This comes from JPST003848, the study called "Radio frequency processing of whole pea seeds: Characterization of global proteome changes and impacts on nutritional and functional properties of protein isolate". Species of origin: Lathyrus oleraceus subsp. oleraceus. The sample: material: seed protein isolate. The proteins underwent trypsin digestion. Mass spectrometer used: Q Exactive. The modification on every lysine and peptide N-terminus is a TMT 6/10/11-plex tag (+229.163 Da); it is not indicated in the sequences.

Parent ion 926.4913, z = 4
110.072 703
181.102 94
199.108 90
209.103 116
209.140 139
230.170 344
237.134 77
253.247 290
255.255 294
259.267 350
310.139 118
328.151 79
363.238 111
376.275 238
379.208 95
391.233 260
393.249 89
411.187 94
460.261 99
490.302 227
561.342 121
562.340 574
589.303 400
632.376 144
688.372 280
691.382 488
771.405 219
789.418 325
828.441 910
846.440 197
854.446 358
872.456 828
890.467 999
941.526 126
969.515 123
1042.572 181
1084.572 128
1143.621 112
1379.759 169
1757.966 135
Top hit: TEEVTTPPPVVAAHVPTETTATTTTIHEGEK
Confidence: 99%
Competing matches: n/a
Modified residues: only the fixed ones; Elemental formula: C156[13C]8H266N38[15N]2O56; Monoisotopic mass: 3701.9405 Da; Share of listed intensity explained: 82%; Source protein: Ultraviolet-B-repressible dehydrin-related protein (Q8VYY0); Location: 17-47; Species: Pisum sativum; Observed mass: 3701.936 Da; Order not shown by the fragments: T1-E2, P9-V11, A12-V15, P16-T23, G29-E30
Fragment assignments:
110.07 imm. H
199.11 internal TP
209.10 internal AH
209.14 internal HV-CO
230.17 tag ion
237.13 internal HV
310.14 internal PTE-H2O
328.15 internal PTE
376.28 y1
379.21 internal VAAH
391.23 internal PPPV
393.25 internal PPVV
460.26 b2
490.30 internal PPPVV
561.34 internal PPPVVA
562.34 y3
589.30 b3
688.37 b4
691.38 y4
771.41 b5-H2O
789.42 b5
828.44 y5
872.46 b6-H2O
890.47 b6
941.53 y6
969.52 b7-H2O
1042.57 y7
1084.57 b8
1143.62 y8
1379.76 b11
1757.97 b15